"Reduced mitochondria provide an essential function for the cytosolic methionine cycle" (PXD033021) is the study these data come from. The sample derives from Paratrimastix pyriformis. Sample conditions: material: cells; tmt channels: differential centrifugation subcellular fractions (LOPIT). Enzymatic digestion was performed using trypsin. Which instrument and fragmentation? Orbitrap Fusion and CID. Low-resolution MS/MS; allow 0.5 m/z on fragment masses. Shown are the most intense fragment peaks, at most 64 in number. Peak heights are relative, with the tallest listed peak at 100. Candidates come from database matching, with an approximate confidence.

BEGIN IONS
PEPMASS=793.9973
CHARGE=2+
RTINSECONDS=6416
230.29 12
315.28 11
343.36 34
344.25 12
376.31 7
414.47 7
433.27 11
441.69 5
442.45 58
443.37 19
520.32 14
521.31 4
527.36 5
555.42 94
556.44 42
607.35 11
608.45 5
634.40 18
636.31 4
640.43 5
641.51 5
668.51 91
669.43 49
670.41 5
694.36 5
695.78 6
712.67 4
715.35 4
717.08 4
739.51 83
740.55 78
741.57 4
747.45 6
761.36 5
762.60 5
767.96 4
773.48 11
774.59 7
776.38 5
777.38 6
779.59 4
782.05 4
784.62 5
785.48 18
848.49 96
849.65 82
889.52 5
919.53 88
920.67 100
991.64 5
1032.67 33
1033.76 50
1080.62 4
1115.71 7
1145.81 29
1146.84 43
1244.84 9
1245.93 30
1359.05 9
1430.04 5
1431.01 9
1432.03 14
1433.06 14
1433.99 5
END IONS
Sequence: [TMT6plex]-LVLIAGPSSSGK[TMT6plex]
Certainty: 0.99
Also possible: none in contention
Calculated mass: 1585.9809 Da; Cleavages seen: 10 of 11; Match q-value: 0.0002; From protein: Uridine kinase (PAPYR_9417, A0ABQ8UFN3); Precursor neutral mass: 1585.980 Da; Residues the ladder does not order: G6-P7
Matched peaks: 315.28 is a_1, 343.36 is b_1, 376.31 is y_1, 414.47 is a_2, 433.27 is y_2, 442.45 is b_2, 443.37 is b_2 13C, 520.32 is y_3, 521.31 is y_3 13C, 527.36 is a_3, 555.42 is b_3, 556.44 is b_3 13C, 607.35 is y_4, 608.45 is y_4 13C, 640.43 is a_4, 668.51 is b_4, 669.43 is b_4 13C, 694.36 is y_5, 739.51 is b_5, 773.48 is y_6-H2O, 779.59 is b_6-NH3, 848.49 is y_7, 919.53 is y_8, 1032.67 is y_9, 1145.81 is y_10, 1244.84 is y_11